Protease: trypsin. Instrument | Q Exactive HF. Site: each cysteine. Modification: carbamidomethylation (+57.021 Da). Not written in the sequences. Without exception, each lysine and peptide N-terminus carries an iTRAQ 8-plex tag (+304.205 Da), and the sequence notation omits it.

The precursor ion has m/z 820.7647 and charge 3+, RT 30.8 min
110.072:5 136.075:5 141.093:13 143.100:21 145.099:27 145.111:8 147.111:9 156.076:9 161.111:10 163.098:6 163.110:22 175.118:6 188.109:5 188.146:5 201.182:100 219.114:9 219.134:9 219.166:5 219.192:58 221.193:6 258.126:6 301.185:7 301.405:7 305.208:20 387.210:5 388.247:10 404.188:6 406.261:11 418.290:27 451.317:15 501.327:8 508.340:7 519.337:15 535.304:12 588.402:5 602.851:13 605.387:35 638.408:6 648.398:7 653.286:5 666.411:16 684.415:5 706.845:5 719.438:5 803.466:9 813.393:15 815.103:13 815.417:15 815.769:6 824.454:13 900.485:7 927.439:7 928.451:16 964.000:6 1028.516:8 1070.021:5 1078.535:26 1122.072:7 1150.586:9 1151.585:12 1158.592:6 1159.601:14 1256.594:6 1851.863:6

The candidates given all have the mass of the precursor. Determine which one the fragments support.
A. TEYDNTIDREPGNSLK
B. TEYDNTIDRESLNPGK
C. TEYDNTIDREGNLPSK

B, namely TEYDNTIDRESLNPGK.

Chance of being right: 99%
Assignments:
136.075,immonium Y
406.261,b1+
451.317,y1+
508.340,y2+
535.304,b2+
602.851,y8++
605.387,y3+
706.845,b9++
719.438,y4+
813.393,b4+
824.454,y12++
927.439,b5+
928.451,b13++
1256.594,b8+